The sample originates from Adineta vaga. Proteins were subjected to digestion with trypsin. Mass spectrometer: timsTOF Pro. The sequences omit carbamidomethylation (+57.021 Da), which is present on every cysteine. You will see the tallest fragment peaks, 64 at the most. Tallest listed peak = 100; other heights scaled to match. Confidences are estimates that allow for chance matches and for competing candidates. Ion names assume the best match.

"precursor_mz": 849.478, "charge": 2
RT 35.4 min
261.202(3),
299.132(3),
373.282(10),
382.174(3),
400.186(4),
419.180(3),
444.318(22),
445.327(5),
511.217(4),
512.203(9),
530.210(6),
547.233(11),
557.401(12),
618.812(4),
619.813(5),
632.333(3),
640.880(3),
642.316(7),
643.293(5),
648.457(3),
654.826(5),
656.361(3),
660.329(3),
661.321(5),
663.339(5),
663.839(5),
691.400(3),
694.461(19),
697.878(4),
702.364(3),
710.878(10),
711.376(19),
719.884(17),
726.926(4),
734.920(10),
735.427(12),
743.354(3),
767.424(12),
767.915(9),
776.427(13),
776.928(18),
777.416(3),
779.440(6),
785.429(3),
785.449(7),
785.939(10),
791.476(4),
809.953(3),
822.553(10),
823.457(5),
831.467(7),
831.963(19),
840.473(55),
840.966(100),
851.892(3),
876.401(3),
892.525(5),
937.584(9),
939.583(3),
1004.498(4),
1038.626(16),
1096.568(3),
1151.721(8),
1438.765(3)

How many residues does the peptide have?
Peptide length = 15 residues.

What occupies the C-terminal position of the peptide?
Lysine, written K.

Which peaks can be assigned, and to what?
* 373.282 = y3 +LLK
* 444.318 = y4 +A
* 557.401 = y5 +I
* 694.461 = y6 +H
* 822.553 = y7 +K
* 937.584 = y8 +D
* 1038.626 = y9 +T
* 1151.721 = y10 +L
* 640.880 = y11^2+ +E
* 691.400 = y12^2+ +T
* 734.920 = y13^2+ +S
* 785.449 = y14^2+ +T
* 547.233 = b5
* 660.329 = b6 +L
* 876.401 = b8 +TD
* 1004.498 = b9 +K
* 663.339 = b12^2+ +HIA
* 1438.765 = b13 +L
* 719.884 = b13^2+
* 776.427 = b14^2+ +L
* 776.928 = y14-NH3^2+
* 299.132 = b3-H2O
* 400.186 = b4-H2O
* 530.210 = b5-NH3
* 642.316 = b6-H2O
* 643.293 = b6-NH3
* 743.354 = b7-H2O
* 618.812 = b11-H2O^2+
* 654.826 = b12-NH3^2+
* 710.878 = b13-H2O^2+
* 711.376 = b13-NH3^2+
* 767.424 = b14-H2O^2+
* 767.915 = b14-NH3^2+
* 840.473 = precursor-H2O^2+
* 840.966 = precursor-NH3^2+
* 419.180 = int(TSTE)
* 663.839 = b12^2+ M+1
* 735.427 = y13^2+ M+1

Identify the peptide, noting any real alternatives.
QTSTELTDKHIALLK (high, 99%)